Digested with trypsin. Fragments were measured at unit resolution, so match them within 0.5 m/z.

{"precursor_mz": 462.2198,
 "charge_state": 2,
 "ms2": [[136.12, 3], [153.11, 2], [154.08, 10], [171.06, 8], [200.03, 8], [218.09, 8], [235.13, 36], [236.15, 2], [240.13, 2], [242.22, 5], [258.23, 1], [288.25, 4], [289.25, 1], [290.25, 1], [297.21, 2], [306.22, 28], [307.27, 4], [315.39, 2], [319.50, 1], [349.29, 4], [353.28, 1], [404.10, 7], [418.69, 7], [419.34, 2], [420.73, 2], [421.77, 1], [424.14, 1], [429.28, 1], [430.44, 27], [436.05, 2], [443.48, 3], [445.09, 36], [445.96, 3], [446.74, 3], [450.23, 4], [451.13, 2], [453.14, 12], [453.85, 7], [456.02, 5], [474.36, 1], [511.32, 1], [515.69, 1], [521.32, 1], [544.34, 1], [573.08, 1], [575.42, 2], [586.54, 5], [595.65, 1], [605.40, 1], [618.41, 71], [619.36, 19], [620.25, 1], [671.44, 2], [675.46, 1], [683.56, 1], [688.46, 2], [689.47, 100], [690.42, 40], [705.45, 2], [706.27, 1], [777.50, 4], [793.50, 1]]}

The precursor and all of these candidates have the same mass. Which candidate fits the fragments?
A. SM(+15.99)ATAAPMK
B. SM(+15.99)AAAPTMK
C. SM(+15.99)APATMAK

C - SM(+15.99)APATMAK. The b and y ion matches total 7 for A, 6 for B and 13 for C.

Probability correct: 0.99
Peak labels: y2 or b2-NH3 at 218.09; b2 at 235.13; b3-H2O at 288.25; b3 at 306.22; y3 at 349.29; y8 2+ at 418.69; y4 at 450.23; y4 iso1 at 451.13; p-H2O 2+ at 453.14; y6 at 618.41; y6 iso1 at 619.36; y7-H2O at 671.44; b7-H2O at 688.46; y7 at 689.47; y7 iso1 at 690.42; b8 at 777.50